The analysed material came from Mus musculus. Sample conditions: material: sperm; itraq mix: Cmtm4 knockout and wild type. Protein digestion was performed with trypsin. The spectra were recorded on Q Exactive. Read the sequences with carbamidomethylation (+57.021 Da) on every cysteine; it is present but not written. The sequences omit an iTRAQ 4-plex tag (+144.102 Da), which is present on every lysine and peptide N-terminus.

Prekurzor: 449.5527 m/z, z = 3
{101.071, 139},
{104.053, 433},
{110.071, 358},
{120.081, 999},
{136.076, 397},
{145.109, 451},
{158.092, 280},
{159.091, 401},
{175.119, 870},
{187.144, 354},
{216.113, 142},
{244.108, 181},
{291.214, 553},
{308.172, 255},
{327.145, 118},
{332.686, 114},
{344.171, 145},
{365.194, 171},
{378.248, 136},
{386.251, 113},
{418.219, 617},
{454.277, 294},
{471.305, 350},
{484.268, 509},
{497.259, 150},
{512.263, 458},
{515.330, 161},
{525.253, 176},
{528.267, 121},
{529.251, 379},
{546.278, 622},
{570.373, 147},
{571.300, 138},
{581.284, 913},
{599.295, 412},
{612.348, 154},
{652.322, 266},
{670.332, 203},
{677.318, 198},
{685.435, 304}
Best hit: YGFSAMQGWR, probability 0.99
PTMs: only the fixed ones | Elemental formula: C59[13C]3H87N16[15N]O15S | Theoretical neutral mass: 1345.6359 Da | Mass error: +0.3 ppm | Matched intensity: 74% | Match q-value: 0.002 | Protein: Protein phosphatase 1G (Ppm1g, Q61074) | Protein positions: 27-36 | Organism: Mus musculus | Precursor neutral mass: 1345.636 Da | Cleavage: one end was not made by the enzyme | Residues whose order the peaks leave open: G8-W9
Ion assignments: imm Q 101.071, imm M 104.053, imm F 120.081, imm Y 136.076, tag ion 145.109, y1-NH3 158.092, imm W 159.091, y1 175.119, internal GW-CO 216.113, internal GW 244.108, b1 308.172, y2-NH3 344.171, b2 365.194, y3 418.219, a3 484.268, b3 512.263, y4-H2O 528.267, y4-NH3 529.251, y4 546.278, a4 571.300, b4-H2O 581.284, b4 599.295, b5-H2O 652.322, b5 670.332, y5 677.318